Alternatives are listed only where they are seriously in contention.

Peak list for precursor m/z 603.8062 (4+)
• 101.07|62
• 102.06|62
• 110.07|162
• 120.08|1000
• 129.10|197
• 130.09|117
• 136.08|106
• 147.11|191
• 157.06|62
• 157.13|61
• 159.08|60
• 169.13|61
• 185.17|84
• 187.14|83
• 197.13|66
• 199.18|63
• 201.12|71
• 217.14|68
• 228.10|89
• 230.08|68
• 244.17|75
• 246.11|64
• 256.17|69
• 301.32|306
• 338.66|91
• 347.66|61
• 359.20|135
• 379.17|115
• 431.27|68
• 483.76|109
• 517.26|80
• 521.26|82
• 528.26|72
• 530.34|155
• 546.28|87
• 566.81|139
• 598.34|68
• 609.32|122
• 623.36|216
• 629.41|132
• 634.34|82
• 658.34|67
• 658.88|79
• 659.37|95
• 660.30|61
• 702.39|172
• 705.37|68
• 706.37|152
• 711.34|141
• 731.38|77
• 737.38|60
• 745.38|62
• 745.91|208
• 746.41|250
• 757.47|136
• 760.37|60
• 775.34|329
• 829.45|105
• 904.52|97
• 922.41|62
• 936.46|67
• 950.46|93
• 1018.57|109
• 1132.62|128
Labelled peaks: 147.11 -> y1+ +K; 431.27 -> y3+ +QR; 530.34 -> y4+ +V; 629.41 -> y5+ +V; 757.47 -> y6+ +Q; 1018.57 -> y8+ +NF; 1132.62 -> y9+ +N; 566.81 -> y9++; 623.36 -> y10++ +L; 658.88 -> y11++ +A; 702.39 -> y12++ +S; 745.91 -> y13++ +S; 546.28 -> b4+; 775.34 -> b6+ +ND; 922.41 -> b7+ +F; 129.10 -> y1-H2O+; 130.09 -> y1-NH3+; 528.26 -> b4-H2O+; 711.34 -> b6-CH4SO+; 379.17 -> b6-H2O++; 102.06 -> a1+; 159.08 -> int SA; 228.10 -> int SSA-H2O; 230.08 -> int ND; 246.11 -> int SSA; 359.20 -> int SSAL; 101.07 -> immonium Q; 120.08 -> immonium F; 746.41 -> y13++ iso1
Candidate peptides:
* ERLM[Oxidation]NDFSSALNNFQVVQRK - very high
Modifications: oxidation on M4 | Calculated mass: 2411.2016 Da | Bonds covered: 13 of 19 | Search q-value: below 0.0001 | Species: Mus musculus | Residues whose order the peaks leave open: E1-M4, N5-D6, N13-F14, Q18-R19

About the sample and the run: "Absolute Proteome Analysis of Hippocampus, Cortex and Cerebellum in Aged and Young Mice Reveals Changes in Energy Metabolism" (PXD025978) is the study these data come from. Sample origin: Mus musculus. Conditions of this sample: strain: C57BL/10J; extract: SDS lysate, MED FASP LysC and trypsin digest. Digestion: trypsin. These are HCD spectra acquired on Q Exactive HF.